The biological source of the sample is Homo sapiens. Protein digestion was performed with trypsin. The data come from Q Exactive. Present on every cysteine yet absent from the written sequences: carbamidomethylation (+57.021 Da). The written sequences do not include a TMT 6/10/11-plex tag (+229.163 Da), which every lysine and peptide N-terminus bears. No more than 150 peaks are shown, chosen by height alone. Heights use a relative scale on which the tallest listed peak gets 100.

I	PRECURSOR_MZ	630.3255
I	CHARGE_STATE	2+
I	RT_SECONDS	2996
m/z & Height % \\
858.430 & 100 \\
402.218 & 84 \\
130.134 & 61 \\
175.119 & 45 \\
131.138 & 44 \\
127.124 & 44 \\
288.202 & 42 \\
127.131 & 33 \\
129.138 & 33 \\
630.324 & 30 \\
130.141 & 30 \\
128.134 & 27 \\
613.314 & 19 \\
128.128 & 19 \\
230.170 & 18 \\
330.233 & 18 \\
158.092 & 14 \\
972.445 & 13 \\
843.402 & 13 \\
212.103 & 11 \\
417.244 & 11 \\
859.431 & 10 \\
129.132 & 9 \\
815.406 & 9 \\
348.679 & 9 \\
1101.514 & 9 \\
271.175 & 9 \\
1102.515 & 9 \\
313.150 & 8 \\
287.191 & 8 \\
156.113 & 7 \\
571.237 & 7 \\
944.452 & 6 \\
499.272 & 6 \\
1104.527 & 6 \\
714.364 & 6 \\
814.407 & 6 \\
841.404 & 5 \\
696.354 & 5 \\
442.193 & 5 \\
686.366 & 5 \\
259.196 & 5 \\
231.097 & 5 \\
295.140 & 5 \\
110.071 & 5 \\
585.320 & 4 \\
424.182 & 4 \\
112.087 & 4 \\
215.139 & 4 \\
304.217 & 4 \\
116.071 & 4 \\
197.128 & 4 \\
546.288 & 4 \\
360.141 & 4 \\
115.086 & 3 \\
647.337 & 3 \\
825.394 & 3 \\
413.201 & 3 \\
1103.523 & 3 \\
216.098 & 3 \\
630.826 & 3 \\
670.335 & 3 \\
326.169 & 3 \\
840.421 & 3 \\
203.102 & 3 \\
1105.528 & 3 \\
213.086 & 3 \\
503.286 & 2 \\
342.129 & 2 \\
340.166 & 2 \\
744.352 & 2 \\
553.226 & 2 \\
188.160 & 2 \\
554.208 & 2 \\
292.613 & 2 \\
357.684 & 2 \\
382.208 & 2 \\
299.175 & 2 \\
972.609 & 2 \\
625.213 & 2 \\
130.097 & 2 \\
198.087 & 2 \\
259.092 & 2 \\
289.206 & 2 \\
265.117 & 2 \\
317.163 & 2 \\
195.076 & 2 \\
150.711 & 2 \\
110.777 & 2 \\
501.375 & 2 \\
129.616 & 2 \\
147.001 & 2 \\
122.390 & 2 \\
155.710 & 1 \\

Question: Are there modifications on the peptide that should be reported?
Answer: No reportable modification.

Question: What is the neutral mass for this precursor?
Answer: With 1.00728 as the proton mass, (m/z − 1.00728) × 2 = 1258.636 Da.

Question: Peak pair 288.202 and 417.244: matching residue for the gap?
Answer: The spacing of 129.042 matches glutamate (E), whose residue mass is 129.043.

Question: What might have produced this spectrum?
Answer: GDPNTEEIR (prob. 99%)

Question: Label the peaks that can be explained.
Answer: 175.12 -> y1, 288.20 -> y2, 417.24 -> y3, 546.29 -> y4, 647.34 -> y5, 858.43 -> y7, 287.19 -> b1, 402.22 -> b2, 499.27 -> b3, 613.31 -> b4, 714.36 -> b5, 843.40 -> b6, 972.45 -> b7, 158.09 -> y1-NH3, 271.18 -> y2-NH3, 744.35 -> y6-NH3, 840.42 -> y7-H2O, 841.40 -> y7-NH3, 696.35 -> b5-H2O, 825.39 -> b6-H2O, 259.20 -> a1, 585.32 -> a4, 686.37 -> a5, 815.41 -> a6, 944.45 -> a7, 630.32 -> parent^2+, 198.09 -> NT-H2O internal, 203.10 -> TE-CO internal, 212.10 -> PN internal, 213.09 -> DP internal, 216.10 -> NT internal, 231.10 -> TE internal, 259.09 -> EE internal, 295.14 -> PNT-H2O internal, 313.15 -> PNT internal, 342.13 -> TEE-H2O internal, 360.14 -> TEE internal, 442.19 -> PNTE internal, 571.24 -> PNTEE internal, 112.09 -> R-NH3 immonium, 230.17 -> intact tag, 127.12 -> reporter ion, 127.13 -> reporter ion, 128.13 -> reporter ion, 128.13 -> reporter ion, 129.13 -> reporter ion, 129.14 -> reporter ion, 130.13 -> reporter ion, 130.14 -> reporter ion, 131.14 -> reporter ion, 289.21 -> y2 isotope, 630.83 -> parent^2+ isotope, 859.43 -> y7 isotope

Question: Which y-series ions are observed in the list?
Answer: y1, y2, y3, y4, y5 and y7.